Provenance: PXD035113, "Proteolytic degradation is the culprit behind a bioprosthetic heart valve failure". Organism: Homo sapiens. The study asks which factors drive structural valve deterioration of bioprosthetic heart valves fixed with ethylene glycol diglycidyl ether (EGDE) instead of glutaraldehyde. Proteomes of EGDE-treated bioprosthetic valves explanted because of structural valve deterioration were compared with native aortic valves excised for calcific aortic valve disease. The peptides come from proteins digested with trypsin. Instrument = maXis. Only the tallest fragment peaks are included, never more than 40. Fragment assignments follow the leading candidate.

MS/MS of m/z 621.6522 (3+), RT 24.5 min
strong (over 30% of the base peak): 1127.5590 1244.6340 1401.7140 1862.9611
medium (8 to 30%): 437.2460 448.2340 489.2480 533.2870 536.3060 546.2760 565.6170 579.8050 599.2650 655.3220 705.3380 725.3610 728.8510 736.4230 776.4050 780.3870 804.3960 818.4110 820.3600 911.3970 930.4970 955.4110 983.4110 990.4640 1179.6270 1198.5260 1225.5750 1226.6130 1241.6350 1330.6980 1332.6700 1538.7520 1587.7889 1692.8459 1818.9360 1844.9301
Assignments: 536.3060 -> y4; 736.4230 -> y6; 437.2460 -> y7++; 930.4970 -> y8; 579.8050 -> y10++; 1401.7140 -> y13; 1538.7520 -> y14; 818.4110 -> y15++; 1692.8459 -> y16; 533.2870 -> b5; 705.3380 -> b7; 804.3960 -> b8; 990.4640 -> b10; 1587.7889 -> b15; 655.3220 -> b13-H2O++; 728.8510 -> b14-H2O++; 776.4050 -> a8
Candidate: [Carbamidomethyl]-LGPHAGDVEGHLSFLEK (confidence 70%); else LGPH[Carbamidomethyl]AGDVEGHLSFLEK (confidence 5%)
These differ only in where the modification sits.
Measured neutral mass: 1861.935 Da